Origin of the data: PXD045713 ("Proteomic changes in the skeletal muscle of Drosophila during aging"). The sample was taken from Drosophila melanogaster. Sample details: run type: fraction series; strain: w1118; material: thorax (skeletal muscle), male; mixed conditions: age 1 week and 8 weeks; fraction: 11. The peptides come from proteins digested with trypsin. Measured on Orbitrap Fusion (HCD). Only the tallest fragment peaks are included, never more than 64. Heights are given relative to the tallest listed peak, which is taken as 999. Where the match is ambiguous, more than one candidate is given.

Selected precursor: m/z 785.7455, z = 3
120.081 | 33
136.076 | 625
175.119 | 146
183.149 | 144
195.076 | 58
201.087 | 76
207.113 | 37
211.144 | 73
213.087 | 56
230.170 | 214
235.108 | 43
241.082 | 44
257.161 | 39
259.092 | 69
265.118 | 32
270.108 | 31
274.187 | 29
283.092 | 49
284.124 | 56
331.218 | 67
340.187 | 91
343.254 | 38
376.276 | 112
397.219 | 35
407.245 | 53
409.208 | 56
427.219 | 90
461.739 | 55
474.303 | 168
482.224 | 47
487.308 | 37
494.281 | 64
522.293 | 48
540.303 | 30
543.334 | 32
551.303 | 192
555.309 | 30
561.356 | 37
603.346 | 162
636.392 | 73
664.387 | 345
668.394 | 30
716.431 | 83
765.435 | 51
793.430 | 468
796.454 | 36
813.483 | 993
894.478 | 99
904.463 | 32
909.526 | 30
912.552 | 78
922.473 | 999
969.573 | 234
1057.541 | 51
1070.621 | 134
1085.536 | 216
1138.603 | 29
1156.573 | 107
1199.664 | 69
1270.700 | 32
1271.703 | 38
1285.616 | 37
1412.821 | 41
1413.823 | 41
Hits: {"[TMT6plex]-TYGLEEYAETGVPIESIVR": "confident"}
Modified residues: a TMT 6/10/11-plex tag on the N-terminus; Elemental formula: C103[13C]4H168N23[15N]O35; Calculated mass: 2354.2208 Da; Precursor error: -2.6 ppm; Explained intensity: 87%; Source protein: Aspartyl-tRNA synthetase, mitochondrial, isoform D (AspRS-m, M9PDL2); Location: 510-528; Taxon: Drosophila melanogaster
Fragment annotation: {"imm. Y": 136.076, "y1": 175.119, "PI-CO internal": 183.149, "AE internal": 201.087, "YA-CO internal": 207.113, "PI internal": 211.144, "tag ion": 230.170, "YA internal": 235.108, "EE-H2O internal": 241.082, "y2-NH3": 257.161, "EE internal": 259.092, "y2": 274.187, "b1": 331.218, "PIE internal": 340.187, "y7(2+)": 407.245, "PIES internal": 427.219, "y4": 474.303, "b2": 494.281, "PIESI internal": 540.303, "b3": 551.303, "y5": 603.346, "a4": 636.392, "b4": 664.387, "y6": 716.431, "a5": 765.435, "b5": 793.430, "y7-NH3": 796.454, "y7": 813.483, "a6": 894.478, "b6-H2O": 904.463, "y8": 912.552, "b6": 922.473, "y9": 969.573, "a7": 1057.541, "y10": 1070.621, "b7": 1085.536, "b8": 1156.573, "y11": 1199.664, "y12": 1270.700, "y12+i": 1271.703, "b9": 1285.616}